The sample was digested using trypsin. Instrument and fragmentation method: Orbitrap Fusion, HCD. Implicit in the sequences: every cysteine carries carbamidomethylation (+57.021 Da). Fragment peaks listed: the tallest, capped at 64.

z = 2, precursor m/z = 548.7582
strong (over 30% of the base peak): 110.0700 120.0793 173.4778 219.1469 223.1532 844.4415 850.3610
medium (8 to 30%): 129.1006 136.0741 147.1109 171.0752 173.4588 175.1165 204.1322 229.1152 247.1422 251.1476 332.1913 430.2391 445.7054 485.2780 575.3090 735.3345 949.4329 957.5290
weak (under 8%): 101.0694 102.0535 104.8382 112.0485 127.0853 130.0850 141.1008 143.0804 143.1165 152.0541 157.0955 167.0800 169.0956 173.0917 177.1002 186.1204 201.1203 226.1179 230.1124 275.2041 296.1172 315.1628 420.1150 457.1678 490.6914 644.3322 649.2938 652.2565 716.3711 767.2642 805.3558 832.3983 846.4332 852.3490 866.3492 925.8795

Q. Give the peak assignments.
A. y1 at 147.1109, y2 at 204.1322, y3 at 332.1913, y6 at 575.3090, y7 at 735.3345, y8 at 850.3610, y9 at 949.4329, b2 at 247.1422, y1-H2O at 129.1006, y1-NH3 at 130.0850, y2-H2O at 186.1204, y3-NH3 at 315.1628, a2 at 219.1469, DCGS internal at 420.1150, imm. Q at 101.0694, imm. F at 120.0793

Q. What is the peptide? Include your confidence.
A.
1. FVDCGSVQGK, probability 0.99

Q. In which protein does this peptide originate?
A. NPC intracellular cholesterol transporter 2 (ROHU_030084, A0A498LSC6), residues 24 to 33.

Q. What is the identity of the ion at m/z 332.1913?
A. mz=332.1913; ion=y3; description=the last 3 residues (QGK), charge 1+